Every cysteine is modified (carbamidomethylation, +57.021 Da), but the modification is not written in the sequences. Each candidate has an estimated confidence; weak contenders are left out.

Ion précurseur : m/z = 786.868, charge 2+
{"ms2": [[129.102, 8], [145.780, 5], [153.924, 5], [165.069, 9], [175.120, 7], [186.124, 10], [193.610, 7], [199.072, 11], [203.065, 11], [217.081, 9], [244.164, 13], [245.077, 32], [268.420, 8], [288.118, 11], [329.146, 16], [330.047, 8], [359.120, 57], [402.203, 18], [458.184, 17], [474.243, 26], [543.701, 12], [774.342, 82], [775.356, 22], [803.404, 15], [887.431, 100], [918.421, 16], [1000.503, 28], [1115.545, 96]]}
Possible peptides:
- N(deam)ENVDIIANDQGNR, fairly confident, 95%
Elemental formula: C62H101N21O27; Monoisotopic mass: 1571.7176 Da; Explained intensity: 71%; Bonds covered: 8 of 13; Protein match: Heat shock 70 kDa protein (P11144)
What each peak is: 887.43 y8 | 1115.55 y10 | 774.34 y7 | 359.12 b3 | 245.08 b2 | 1000.50 y9 | 474.24 y4 | 458.18 b4 | 329.15 int. NVD | 217.08 a2 | 175.12 y1

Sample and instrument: Source organism: Plasmodium falciparum 3D7. Digestion was done with trypsin. MS/MS acquired on Q Exactive.